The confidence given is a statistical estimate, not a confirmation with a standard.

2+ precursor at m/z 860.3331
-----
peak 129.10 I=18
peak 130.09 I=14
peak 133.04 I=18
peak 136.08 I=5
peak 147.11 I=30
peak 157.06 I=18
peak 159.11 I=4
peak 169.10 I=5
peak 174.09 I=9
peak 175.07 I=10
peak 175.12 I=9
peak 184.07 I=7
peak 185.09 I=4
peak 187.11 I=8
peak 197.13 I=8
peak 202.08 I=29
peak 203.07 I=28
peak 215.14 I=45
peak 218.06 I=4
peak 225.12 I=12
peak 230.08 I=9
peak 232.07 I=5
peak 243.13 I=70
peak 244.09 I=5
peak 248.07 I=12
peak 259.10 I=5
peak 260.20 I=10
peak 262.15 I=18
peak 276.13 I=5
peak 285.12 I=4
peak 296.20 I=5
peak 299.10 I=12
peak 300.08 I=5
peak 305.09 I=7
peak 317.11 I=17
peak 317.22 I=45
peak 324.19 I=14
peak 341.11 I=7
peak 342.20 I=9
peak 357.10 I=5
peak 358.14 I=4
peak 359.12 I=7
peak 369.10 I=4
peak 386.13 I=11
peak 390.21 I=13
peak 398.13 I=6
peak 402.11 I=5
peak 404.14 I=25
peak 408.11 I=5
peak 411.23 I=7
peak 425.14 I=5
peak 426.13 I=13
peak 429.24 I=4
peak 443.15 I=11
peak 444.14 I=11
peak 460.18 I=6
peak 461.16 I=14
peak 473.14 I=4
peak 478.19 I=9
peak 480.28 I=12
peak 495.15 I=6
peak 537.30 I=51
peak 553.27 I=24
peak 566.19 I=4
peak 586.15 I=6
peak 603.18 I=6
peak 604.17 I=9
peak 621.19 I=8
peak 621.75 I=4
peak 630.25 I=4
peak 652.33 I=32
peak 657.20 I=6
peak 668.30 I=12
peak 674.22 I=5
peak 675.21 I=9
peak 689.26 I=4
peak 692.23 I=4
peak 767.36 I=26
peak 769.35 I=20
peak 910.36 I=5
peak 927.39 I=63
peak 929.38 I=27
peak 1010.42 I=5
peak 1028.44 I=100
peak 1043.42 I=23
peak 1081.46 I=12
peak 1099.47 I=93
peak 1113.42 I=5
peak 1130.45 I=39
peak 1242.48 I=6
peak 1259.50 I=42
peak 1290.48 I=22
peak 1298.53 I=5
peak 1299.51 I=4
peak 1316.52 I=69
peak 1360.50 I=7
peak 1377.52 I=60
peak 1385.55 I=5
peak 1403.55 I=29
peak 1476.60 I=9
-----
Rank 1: SDNSGC(+57.02)ATC(+57.02)DDGYGLK (0.99)
Modifications: carbamidomethylation on C6 and carbamidomethylation on C9
Formula: C66H102N20O30S2
Theoretical neutral mass: 1718.6512 Da
Explained intensity: 60%
Cleavages seen: 14 of 15
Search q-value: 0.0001
Protein: High cysteine protein (GL50803_0012063, A8BFL9)
Residues: 171-186
Species: Giardia intestinalis
Observed mass: 1718.652 Da
Fragment assignments: y9 = 1028.44, y10 = 1099.47, y12 = 1316.52, y8 = 927.39, y5 = 537.30, y3 = 317.22, y11 = 1259.50, y6 = 652.33, y1 = 147.11, internal-NS = 202.08, y13 = 1403.55, b2 = 203.07, y7 = 767.36, b4 = 404.14, imm. C(cam) = 133.04, y1-H2O = 129.10, b3 = 317.11, y1-NH3 = 130.09, b5 = 461.16, y10-H2O = 1081.46, y4 = 480.28, b3-H2O = 299.10, b4-H2O = 386.13, b5-H2O = 443.15, b5-NH3 = 444.14, a2 = 175.07, y2 = 260.20, b6-NH3 = 604.17, b7-NH3 = 675.21, internal-DN = 230.08, internal-NS-CO = 174.09, b6 = 621.19, internal-SGC(+57.02) = 305.09, internal-NS-H2O = 184.07, y11-NH3 = 1242.48, b6-H2O = 603.18, y13-H2O = 1385.55, internal-NSG = 259.10, internal-C(+57.02)A = 232.07, b3-NH3 = 300.08, y9-H2O = 1010.42, y8-NH3 = 910.36, imm. Y = 136.08, y12-H2O = 1298.53, b7-H2O = 674.22, b7 = 692.23, y11^2 = 630.25, internal-GC(+57.02) = 218.06

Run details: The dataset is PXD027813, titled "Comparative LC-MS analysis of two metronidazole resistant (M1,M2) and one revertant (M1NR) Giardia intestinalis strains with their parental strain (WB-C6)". Origin (species): Giardia lamblia ATCC 50803. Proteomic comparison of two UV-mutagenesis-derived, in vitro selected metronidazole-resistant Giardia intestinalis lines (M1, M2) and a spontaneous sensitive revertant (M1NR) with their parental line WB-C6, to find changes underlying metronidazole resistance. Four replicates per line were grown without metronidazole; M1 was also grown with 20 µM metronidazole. Conditions of this sample: material: trophozoite cells; medium: TYI-S-33; strain: WB-C6; genotype: parental, metronidazole sensitive. The proteins underwent trypsin digestion. Instrument used: Q Exactive Plus. Fragmentation used: HCD.